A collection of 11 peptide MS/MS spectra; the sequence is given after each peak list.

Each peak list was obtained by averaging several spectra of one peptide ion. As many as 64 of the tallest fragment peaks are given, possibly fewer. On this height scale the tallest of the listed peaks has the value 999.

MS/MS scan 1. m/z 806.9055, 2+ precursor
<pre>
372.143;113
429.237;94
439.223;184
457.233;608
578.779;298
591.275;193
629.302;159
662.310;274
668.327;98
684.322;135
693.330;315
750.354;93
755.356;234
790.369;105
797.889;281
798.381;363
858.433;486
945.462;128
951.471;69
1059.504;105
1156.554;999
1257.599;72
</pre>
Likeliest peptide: LNQTPNSPVAGGSSAGR
Assignment confidence: 99%
Chemical formula: C65H109N23O25
Backbone bonds with an ion: 9 of 16
Order not fixed by the main ion series: P8-V9, G11-R17
Labelled peaks: y13 (1156.554); b4 (457.233); y10 (858.433); p-NH3++ (798.381); y15++ (693.330); y13++ (578.779); p-H2O++ (797.889); y8 (662.310); b7 (755.356); y7 (591.275); b4-H2O (439.223); y14++ (629.302); y15-H2O++ (684.322); y11 (945.462); y12 (1059.504); b6 (668.327); a4 (429.237); y16++ (750.354); y14 (1257.599); b9 (951.471)

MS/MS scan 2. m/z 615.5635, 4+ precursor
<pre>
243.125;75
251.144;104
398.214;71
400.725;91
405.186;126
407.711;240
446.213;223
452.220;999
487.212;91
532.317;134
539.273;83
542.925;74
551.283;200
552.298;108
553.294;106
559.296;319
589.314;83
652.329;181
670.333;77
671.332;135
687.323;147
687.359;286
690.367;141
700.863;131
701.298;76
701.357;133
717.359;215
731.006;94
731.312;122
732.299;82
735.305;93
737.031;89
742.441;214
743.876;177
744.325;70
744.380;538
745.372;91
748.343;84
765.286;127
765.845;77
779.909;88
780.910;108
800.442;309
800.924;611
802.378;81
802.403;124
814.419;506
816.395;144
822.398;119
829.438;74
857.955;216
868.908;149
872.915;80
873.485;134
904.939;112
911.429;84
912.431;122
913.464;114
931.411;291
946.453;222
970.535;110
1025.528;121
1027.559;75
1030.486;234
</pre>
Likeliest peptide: LHPALPLMVPHC(+57.02)PSADATVGGYR
Assignment confidence: 90%
Chemical formula: C109H171N31O30S2
Backbone bonds with an ion: 9 of 22
Order not fixed by the main ion series: L1-H2, P3-L5, P6-L7, P10-D16, G20-R23
Labelled peaks: y4 (452.220); y9-H2O++ (446.213); b7 (742.441); y5 (551.283); y6 (652.329); b16++ (868.908); b5 (532.317); b8 (873.485); b15-H2O++ (802.403); b2 (251.144); y14-H2O++ (735.305); y21+++ (737.031); y14++ (744.325)

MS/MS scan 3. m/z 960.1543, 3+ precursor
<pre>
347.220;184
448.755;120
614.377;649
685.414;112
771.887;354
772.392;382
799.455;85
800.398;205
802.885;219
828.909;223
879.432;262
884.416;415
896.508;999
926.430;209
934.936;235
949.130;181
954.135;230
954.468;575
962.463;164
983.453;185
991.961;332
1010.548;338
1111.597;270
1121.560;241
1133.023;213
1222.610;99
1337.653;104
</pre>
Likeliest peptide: LQLNHDTLWTGGPGNYTNPNAPAVLSK
Assignment confidence: 90%
Chemical formula: C128H196N36O40
Backbone bonds with an ion: 12 of 26
Order not fixed by the main ion series: L1-W9, P13-N15, P22-V24, L25-K27
Labelled peaks: y9 (896.508); y6 (614.377); p-NH3+++ (954.468); b16++ (884.416); y15++ 13C (772.392); y15++ (771.887); y10 (1010.548); b18++ (991.961); y11 (1111.597); y18++ (879.432); b9 (1121.560); b17++ (934.936); p-H2O+++ (954.135); y17++ (828.909); b15++ (802.885); b21++ (1133.023); b17-NH3++ (926.430); y16++ (800.398); b18-NH3++ (983.453); y3 (347.220); y9++ (448.755); y7 (685.414); b10 (1222.610); y8 (799.455)

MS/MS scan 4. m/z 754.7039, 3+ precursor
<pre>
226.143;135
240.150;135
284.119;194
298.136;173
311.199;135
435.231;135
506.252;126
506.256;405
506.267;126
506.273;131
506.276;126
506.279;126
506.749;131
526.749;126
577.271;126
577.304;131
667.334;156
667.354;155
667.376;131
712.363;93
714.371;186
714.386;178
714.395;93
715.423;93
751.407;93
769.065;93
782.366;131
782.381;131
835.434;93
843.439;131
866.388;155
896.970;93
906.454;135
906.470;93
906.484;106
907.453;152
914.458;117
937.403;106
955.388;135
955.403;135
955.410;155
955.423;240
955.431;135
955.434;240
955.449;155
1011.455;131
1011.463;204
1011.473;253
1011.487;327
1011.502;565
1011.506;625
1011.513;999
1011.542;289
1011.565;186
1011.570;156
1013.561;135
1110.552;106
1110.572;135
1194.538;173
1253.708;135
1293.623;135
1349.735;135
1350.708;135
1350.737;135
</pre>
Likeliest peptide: MDPKPDASAPAAVPAEHAAYPR
Assignment confidence: 90%
Chemical formula: C99H152N28O31S
Backbone bonds with an ion: 9 of 21
Order not fixed by the main ion series: M1-A9, P10-A12, Y20-R22
Labelled peaks: y9 (1011.502); y6 (714.371); y3 (435.231); y10 (1110.572); y13 (1349.735); y13 13C (1350.737); y4 (506.273); y5 (577.304); y7 (843.439); y9++ (506.252); y8 (914.458)

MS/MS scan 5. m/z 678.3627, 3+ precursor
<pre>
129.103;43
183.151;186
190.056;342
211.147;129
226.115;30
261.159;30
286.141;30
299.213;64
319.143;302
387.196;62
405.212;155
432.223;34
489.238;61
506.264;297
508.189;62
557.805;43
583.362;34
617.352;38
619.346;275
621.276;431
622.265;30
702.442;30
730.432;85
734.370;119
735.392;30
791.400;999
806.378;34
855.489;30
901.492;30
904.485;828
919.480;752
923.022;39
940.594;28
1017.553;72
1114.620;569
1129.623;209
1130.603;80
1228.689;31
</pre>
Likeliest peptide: (+42.01)-M(+15.99)FGNIGKIPIIGDLTGSNK
Assignment confidence: 99%
Chemical formula: C90H149N23O28S
Backbone bonds with an ion: 13 of 18
Order not fixed by the main ion series: F2-N4, G6-K7, G16-S17, N18-K19
Labelled peaks: y8 (791.400); y9 (904.485); b8 (919.480); y11 (1114.620); b5 (621.276); b1 (190.056); int(FGN) (319.143); y5 (506.264); y6 (619.346); b10 (1129.623); int(IP-CO) (183.151); y4 (405.212); int(IP) (211.147); y7 (734.370); y10 (1017.553); int(IGK) (299.213); b4 (508.189); y4-H2O (387.196); y5-NH3 (489.238); y11++ (557.805); y1-H2O (129.103); int(FGNI) (432.223); b7 (806.378); int(IGD) (286.141); b8-CH4SO (855.489); y2 (261.159)

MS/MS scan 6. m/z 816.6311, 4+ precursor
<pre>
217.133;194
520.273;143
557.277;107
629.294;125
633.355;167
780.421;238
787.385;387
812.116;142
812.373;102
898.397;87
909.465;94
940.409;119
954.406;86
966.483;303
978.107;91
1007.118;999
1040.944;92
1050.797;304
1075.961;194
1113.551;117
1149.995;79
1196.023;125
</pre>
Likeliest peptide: LMSLQYHPESSPGPHDSDTAFGEFIELMK
Assignment confidence: 90%
Chemical formula: C145H215N35O47S2
Backbone bonds with an ion: 11 of 28
Order not fixed by the main ion series: Q5-H7, P8-A20, E26-K29
Labelled peaks: y27+++ (1007.118); y28+++ (1050.797); y8 (966.483); y6 (780.421); a2 (217.133); b20++ (1075.961); y5 (633.355); y4 (520.273); p-H2O++++ (812.116); y22++ (1196.023); y25+++ (940.409); y9 (1113.551); y9++ (557.277); p-H2O++++ 13C (812.373); y7 (909.465); y26+++ (978.107)

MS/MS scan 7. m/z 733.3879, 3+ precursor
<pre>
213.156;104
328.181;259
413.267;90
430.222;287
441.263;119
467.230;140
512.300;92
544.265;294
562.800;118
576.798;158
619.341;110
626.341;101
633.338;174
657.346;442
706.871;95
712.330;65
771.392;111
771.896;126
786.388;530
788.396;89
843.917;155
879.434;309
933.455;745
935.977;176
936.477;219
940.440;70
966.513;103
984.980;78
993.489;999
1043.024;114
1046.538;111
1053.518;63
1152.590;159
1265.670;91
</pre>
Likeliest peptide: LVDLANKPDWLFEINPEGK
Assignment confidence: 99%
Chemical formula: C102H156N24O30
Backbone bonds with an ion: 13 of 18
Order not fixed by the main ion series: K7-D9, P16-K19
Labelled peaks: y17++ (993.489); y8 (933.455); y7 (786.388); y6 (657.346); y15++ (879.434); y5 (544.265); y4 (430.222); b3 (328.181); y16++ 13C (936.477); y16++ (935.977); b11++ (633.338); b10 (1152.590); b10++ (576.798); y14++ (843.917); y8++ (467.230); b13++ 13C (771.896); b4 (441.263); y18++ (1043.024); b13++ (771.392); y9 (1046.538); b2 (213.156); b9 (966.513); b6 (626.341); b12++ (706.871); b5 (512.300); b11 (1265.670); a4 (413.267); y17-NH3++ (984.980)

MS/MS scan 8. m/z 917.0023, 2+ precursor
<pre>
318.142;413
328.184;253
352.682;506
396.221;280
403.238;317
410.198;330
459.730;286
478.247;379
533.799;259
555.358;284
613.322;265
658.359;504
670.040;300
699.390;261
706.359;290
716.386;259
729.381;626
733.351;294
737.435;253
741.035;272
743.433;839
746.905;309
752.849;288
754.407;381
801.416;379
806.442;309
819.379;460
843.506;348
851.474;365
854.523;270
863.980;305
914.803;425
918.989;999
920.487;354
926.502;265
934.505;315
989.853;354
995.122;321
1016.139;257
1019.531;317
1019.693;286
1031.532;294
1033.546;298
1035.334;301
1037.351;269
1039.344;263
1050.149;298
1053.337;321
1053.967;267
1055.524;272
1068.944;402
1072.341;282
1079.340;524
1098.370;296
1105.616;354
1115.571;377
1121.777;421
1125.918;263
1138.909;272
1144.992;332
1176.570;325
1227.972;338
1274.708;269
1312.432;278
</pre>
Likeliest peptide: M(+15.99)GLLQVAAINTAMAALTK
Assignment confidence: 90%
Chemical formula: C79H141N21O24S2
Backbone bonds with an ion: 8 of 17
Order not fixed by the main ion series: G2-L3, L4-Q5, T11-K18
Labelled peaks: b7 (729.381); b6 (658.359); b3 (318.142); y9 (920.487); y17++ (843.506); y8 (806.442); y10 (1033.546); y13 (1274.708)

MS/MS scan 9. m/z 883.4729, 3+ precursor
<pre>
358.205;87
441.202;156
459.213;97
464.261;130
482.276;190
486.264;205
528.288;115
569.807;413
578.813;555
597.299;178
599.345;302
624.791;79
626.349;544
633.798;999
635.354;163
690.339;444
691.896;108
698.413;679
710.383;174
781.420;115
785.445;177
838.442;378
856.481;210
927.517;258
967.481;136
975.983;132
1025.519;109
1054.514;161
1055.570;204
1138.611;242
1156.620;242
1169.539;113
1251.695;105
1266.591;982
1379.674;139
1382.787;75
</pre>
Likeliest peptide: PLFQLVSAAQTILPDSEGAIDGHLR
Assignment confidence: 99%
Chemical formula: C118H190N32O37
Backbone bonds with an ion: 19 of 24
Order not fixed by the main ion series: P1-F3, G22-R25
Labelled peaks: y12++ (633.798); y12 (1266.591); b6 (698.413); y13++ (690.339); y8 (838.442); b5 (599.345); b9 (927.517); b11-H2O (1138.611); b11 (1156.620); b8 (856.481); b4 (486.264); b10 (1055.570); y4 (482.276); y5 (597.299); b7 (785.445); y6 (710.383); y10 (1054.514); y13 (1379.674); y9 (967.481); y19++ (975.983); y4-H2O (464.261); y7 (781.420); y11 (1169.539); y20++ (1025.519); b12-H2O (1251.695); b3 (358.205); y12-H2O++ (624.791); b13 (1382.787)

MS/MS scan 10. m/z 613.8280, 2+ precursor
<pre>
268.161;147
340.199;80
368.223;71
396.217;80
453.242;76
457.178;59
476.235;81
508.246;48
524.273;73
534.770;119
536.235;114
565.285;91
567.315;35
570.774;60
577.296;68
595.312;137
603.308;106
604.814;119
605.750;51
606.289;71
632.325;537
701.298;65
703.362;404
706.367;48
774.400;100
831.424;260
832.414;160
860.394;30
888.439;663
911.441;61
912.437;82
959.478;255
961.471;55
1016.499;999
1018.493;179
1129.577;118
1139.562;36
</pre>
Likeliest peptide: PLGAGGAAPSVSSR
Assignment confidence: 99%
Chemical formula: C51H87N17O18
Backbone bonds with an ion: 8 of 13
Order not fixed by the main ion series: P9-R14
Labelled peaks: y12 (1016.499); y10 (888.439); y6 (632.325); y7 (703.362); y9 (831.424); y11 (959.478); y9 13C (832.414); b3 (268.161); b8 (595.312); p-H2O++ (604.814); y13 (1129.577); y8 (774.400); y13++ (565.285); b5 (396.217); b6 (453.242); b7 (524.273); a5 (368.223); b8-H2O (577.296); a8 (567.315)

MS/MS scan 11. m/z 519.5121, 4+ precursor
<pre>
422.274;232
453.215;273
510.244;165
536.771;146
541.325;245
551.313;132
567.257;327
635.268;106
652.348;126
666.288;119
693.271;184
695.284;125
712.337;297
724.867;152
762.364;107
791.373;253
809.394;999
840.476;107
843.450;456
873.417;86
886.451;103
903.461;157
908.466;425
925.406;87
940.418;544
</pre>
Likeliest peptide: NLPFHANIEMVEEEFKK
Assignment confidence: 90%
Chemical formula: C94H143N23O28S
Backbone bonds with an ion: 4 of 16
Order not fixed by the main ion series: N1-M10, F15-K17
Labelled peaks: y6 (809.394); y7 (908.466); y6-H2O (791.373); y3 (422.274); b9-NH3++ (510.244); y12-H2O++ (724.867); y4 (551.313)

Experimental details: Sample source (organism): Zea mays. Fragmented by CID.